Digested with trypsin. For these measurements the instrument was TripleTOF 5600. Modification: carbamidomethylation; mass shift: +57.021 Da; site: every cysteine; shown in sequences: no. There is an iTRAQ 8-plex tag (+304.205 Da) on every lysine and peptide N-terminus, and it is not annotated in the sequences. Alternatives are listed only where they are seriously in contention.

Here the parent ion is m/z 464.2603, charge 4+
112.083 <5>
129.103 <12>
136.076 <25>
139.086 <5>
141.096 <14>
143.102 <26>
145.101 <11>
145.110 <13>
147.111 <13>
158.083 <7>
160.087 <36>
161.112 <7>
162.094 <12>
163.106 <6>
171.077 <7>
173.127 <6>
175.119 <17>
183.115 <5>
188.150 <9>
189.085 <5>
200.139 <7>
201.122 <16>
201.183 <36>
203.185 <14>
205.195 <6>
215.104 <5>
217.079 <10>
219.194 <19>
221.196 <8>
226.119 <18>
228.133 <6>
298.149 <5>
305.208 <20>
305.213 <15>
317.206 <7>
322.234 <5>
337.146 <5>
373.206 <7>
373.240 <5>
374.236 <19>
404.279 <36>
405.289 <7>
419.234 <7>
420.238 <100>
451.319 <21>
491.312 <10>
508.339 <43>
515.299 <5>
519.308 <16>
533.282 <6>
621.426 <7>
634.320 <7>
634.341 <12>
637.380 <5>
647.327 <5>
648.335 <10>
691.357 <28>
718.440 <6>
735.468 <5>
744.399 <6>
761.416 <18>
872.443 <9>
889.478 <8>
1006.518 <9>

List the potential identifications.
DVDGVTDINLGK (probable, 90%)

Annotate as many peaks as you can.
305.213 is tag ion | 420.238 is b1 | 451.319 is y1 | 491.312 is a2 | 508.339 is y2 | 519.308 is b2 | 621.426 is y3 | 634.341 is b3 | 691.357 is b4 | 718.440 is y4-17 | 735.468 is y4

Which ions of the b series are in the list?
b1, b2, b3 and b4.

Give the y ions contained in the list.
y1, y2, y3 and y4.

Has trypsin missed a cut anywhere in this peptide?
Zero.

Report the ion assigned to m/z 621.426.
m/z: 621.426 | Ion: y3 | Description: the last 3 residues (LGK), charge 1+